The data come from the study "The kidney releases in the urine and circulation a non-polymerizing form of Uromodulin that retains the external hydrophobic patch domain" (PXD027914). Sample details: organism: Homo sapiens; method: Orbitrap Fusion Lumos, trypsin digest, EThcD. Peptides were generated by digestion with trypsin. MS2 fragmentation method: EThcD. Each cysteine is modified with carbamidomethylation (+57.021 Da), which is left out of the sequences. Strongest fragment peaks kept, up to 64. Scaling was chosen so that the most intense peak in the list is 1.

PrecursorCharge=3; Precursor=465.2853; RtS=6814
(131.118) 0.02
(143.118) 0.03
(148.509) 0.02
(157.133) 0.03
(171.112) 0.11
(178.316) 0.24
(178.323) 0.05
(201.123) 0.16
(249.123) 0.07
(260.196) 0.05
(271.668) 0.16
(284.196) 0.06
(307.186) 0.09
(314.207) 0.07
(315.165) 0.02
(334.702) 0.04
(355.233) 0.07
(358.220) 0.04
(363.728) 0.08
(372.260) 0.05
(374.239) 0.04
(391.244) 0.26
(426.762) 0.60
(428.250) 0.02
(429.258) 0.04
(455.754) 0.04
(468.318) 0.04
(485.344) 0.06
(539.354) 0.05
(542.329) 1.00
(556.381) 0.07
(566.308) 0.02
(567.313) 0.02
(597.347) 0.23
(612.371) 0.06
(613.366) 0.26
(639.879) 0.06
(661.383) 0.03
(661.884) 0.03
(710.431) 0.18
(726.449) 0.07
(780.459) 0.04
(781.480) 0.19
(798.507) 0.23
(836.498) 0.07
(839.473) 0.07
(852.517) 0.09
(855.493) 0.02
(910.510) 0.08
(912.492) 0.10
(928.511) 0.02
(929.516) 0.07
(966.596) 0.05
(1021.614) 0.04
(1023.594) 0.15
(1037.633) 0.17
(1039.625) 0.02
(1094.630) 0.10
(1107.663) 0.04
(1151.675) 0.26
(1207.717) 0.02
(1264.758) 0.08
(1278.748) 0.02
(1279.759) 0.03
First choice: VALALAELAPANLK
Est. probability: 99%
Chemical formula: C64H112N16O18
Calculated monoisotopic mass: 1392.8341 Da
Intensity explained: 69%
Backbone bonds with an ion: 13 of 13
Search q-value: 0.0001
Observed mass: 1392.834 Da
Marked peaks: 143.12 (a2); 171.11 (b2); 260.20 (y2); 271.67 (y5^2); 284.20 (b3); 307.19 (y6^2); 355.23 (b4); 358.22 (z3); 363.73 (y7^2); 372.26 (c4); 374.24 (y3); 428.25 (y8^2); 429.26 (z4); 455.75 (z9^2); 468.32 (b5); 485.34 (c5); 539.35 (b6); 542.33 (y5); 556.38 (c6); 597.35 (z6); 612.37 (y12^2); 613.37 (y6); 639.88 (z13^2); 710.43 (z7); 726.45 (y7); 781.48 (b8); 798.51 (c8); 839.47 (z8); 852.52 (b9); 855.49 (y8); 910.51 (z9); 966.60 (c10); 1023.59 (z10); 1037.63 (c11); 1094.63 (z11); 1151.68 (c12); 1207.72 (z12); 1264.76 (c13); 1278.75 (z13); 1279.76 (z13+H)